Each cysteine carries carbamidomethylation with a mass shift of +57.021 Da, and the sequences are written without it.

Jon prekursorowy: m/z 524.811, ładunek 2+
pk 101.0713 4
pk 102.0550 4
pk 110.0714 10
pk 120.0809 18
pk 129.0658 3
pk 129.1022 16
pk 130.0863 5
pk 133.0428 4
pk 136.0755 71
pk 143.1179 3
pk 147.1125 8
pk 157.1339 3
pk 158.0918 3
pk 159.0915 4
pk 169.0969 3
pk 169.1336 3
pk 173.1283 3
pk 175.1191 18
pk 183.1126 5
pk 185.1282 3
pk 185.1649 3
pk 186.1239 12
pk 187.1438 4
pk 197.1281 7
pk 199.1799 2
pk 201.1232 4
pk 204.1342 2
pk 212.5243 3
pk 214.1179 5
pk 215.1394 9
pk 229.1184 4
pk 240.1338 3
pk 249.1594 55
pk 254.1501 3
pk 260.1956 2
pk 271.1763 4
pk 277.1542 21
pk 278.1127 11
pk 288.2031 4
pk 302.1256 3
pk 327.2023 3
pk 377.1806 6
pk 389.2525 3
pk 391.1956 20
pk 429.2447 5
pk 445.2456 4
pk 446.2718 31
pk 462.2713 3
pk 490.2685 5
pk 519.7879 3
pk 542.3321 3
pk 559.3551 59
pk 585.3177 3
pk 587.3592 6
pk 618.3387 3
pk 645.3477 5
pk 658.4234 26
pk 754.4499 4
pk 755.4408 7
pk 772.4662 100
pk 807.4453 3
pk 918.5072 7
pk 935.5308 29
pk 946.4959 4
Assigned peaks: 175.1191 (y1) | 288.2031 (y2) | 389.2525 (y3) | 446.2718 (y4) | 559.3551 (y5) | 658.4234 (y6) | 772.4662 (y7) | 935.5308 (y8) | 277.1542 (b2) | 391.1956 (b3) | 490.2685 (b4) | 158.0918 (y1-NH3) | 271.1763 (y2-NH3) | 429.2447 (y4-NH3) | 542.3321 (y5-NH3) | 754.4499 (y7-H2O) | 755.4408 (y7-NH3) | 918.5072 (y8-NH3) | 249.1594 (a2) | 462.2713 (a4) | 186.1239 (internal-NV-CO) | 187.1438 (internal-TI-CO) | 197.1281 (internal-TI-H2O) | 214.1179 (internal-NV) | 215.1394 (internal-TI) | 278.1127 (internal-YN) | 327.2023 (internal-NVI) | 377.1806 (internal-YNV) | 136.0755 (imm(Y))
Peptide candidates:
1. IYNVIGTIR	99%
Calculated monoisotopic mass: 1047.6077 Da | Protein: N-acetylated-alpha-linked acidic dipeptidase 2 (Naalad2, Q9CZR2) | Protein positions: 345-353 | Protein's organism: Mus musculus | Neutral mass: 1047.607 Da | Order not shown by the fragments: none

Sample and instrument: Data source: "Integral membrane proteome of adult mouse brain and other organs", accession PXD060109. The sample comes from Mus musculus. Sample conditions: genotype: wild type; material: bladder; extract: integral membrane fraction (carbonate-extracted); time: adult. The protease here was trypsin.